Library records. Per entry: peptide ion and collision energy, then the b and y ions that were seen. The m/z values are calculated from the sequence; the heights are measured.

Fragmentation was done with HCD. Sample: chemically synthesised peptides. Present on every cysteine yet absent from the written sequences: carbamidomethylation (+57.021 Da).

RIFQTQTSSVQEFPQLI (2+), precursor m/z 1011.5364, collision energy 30
245.19, 5 [y2]
470.30, 92 [y4]
545.32, 17 [b4]
617.37, 10 [y5]
703.36, 23 [b12^2]
774.43, 12 [b6]
874.47, 7 [y7]
875.47, 11 [b7]
962.51, 12 [b8]
1049.54, 13 [b9]
1148.61, 38 [b10]
1276.66, 27 [b11]
1405.71, 100 [b12]
1552.78, 100 [b13]

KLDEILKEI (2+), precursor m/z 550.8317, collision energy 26
132.10, 6 [y1]
242.19, 14 [b2]
261.14, 16 [y2]
357.21, 10 [b3]
389.24, 25 [y3]
420.76, 2 [b7^2]
485.28, 100 [b8^2]
486.26, 5 [b4]
502.32, 12 [y4]
599.34, 22 [b5]
615.41, 6 [y5]
712.42, 49 [b6]
744.45, 7 [y6]
840.52, 46 [b7]
859.48, 24 [y7]
969.56, 7 [b8]
972.56, 20 [y8]

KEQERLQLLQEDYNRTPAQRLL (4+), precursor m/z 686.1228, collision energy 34
132.10, 3 [y1]
245.19, 5 [y2]
258.14, 5 [b2]
336.18, 5 [b5^2]
349.22, 4 [y6^2]
386.20, 1 [b3]
392.72, 5 [b6^2]
401.29, 2 [y3]
456.75, 16 [b7^2]
477.80, 3 [y8^2]
513.29, 17 [b8^2]
515.25, 1 [b4]
529.35, 3 [y4]
534.82, 3 [y9^2]
569.83, 11 [b9^2]
600.38, 4 [y5]
616.35, 76 [y10^2]
633.86, 4 [b10^2]
648.67, 3 [b15^3]
671.35, 4 [b5]
673.86, 29 [y11^2]
697.44, 26 [y6]
738.38, 38 [b18^3]
738.38, 38 [y12^2]
743.08, 9 [y18^3]
755.90, 7 [b12^2]
781.07, 4 [b19^3]
786.10, 14 [y19^3]
798.48, 12 [y7]
802.41, 56 [y13^2]
828.78, 68 [y20^3]
837.43, 2 [b13^2]
858.96, 31 [y14^2]
871.80, 100 [y21^3]
912.49, 5 [b7]
915.50, 12 [y15^2]
979.53, 5 [y16^2]
1025.57, 4 [b8]
1036.07, 2 [y17^2]
1107.07, 2 [b18^2]
1138.66, 3 [b9]